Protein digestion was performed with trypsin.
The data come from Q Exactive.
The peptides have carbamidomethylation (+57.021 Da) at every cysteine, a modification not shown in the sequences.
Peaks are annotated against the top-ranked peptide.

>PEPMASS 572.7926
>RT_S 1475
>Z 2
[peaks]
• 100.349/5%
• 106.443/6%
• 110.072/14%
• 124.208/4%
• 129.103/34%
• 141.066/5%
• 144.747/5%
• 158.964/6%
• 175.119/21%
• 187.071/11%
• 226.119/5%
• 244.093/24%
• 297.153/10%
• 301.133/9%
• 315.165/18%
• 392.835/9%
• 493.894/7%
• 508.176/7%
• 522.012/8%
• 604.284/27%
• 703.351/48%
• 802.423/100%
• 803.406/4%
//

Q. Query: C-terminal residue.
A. That is arginine (R).

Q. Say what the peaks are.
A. 175.119: y1 | 604.284: y4 | 703.351: y5 | 802.423: y6 | 187.071: b2 | 244.093: b3 | 110.072: imm H

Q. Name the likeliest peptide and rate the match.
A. {"ADGVVVYHER": 0.99}